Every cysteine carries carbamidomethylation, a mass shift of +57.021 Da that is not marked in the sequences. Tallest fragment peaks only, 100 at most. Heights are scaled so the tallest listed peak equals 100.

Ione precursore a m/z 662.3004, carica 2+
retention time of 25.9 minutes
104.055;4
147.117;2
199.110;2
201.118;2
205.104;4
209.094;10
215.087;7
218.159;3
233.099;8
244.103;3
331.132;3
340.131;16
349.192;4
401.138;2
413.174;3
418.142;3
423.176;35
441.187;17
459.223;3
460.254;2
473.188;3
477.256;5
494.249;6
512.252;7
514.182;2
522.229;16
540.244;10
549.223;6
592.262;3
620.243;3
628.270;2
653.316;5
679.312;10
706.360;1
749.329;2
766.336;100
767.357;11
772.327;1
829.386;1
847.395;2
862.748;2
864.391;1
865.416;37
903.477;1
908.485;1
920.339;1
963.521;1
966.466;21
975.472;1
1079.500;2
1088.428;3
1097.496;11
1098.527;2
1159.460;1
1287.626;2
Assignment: EPMTVSSDQMAK
Match confidence: secure
Modifications: none; Monoisotopic mass: 1322.5846 Da; Intensity explained: 66%; From protein: Carbonic anhydrase 3 (Ca3, P16015); Residues: 213-224; Order not shown by the fragments: E1-P2, S7-D8, M10-K12
Peak annotations:
  349.19 y3
  477.26 y4
  679.31 y6
  766.34 y7
  865.42 y8
  966.47 y9
  1097.50 y10
  749.33 y7-NH3
  847.40 y8-H2O
  1079.50 y10-H2O
  209.09 b2-H2O
  340.13 b3-H2O
  441.19 b4-H2O
  540.24 b5-H2O
  1088.43 b10-H2O
  1159.46 b11-H2O
  199.11 a2
  205.10 int(MT-CO)
  215.09 int(MT-H2O)
  233.10 int(MT)
  104.06 M immonium

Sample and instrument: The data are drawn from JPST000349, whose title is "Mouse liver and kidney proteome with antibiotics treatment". Organism(s): Mus musculus. Protease used: trypsin. Instrument for these spectra: TripleTOF 5600.